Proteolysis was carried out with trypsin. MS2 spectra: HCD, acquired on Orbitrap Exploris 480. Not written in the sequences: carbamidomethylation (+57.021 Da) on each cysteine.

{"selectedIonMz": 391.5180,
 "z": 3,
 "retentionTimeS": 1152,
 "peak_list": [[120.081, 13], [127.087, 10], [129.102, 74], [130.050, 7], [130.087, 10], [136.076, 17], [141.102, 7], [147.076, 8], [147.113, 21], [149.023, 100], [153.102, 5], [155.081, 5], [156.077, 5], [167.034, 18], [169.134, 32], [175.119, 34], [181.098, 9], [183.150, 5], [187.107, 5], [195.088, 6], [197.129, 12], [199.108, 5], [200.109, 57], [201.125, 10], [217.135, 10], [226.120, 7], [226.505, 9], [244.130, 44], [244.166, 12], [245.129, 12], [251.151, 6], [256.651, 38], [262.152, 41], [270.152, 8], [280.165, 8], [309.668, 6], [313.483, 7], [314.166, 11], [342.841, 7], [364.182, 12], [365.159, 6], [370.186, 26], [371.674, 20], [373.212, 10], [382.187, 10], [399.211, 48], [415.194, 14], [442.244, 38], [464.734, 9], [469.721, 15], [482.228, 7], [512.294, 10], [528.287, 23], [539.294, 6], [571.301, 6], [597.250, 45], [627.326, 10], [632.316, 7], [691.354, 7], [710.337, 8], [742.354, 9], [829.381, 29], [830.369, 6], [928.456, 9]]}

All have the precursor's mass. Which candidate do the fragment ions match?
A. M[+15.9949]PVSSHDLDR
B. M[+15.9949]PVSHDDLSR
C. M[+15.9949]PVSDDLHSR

Best fit: C
Looking at matched b and y ions, we get 7 for A, 8 for B and 13 for C.

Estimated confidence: confident
Fragment annotation: y1 (175.119), b2-CH4SO (181.098), y3²⁺ (200.109), y4²⁺ (256.651), y2 (262.152), b3-CH4SO (280.165), y5²⁺ (314.166), p-CH4SO³⁺ (370.186), y6²⁺ (371.674), y3-NH3 (382.187), y3 (399.211), y7²⁺ (415.194), b5-CH4SO (482.228), y4 (512.294), b6-CH4SO (597.250), y5 (627.326), b7-CH4SO (710.337), y6 (742.354), y7 (829.381), y8 (928.456)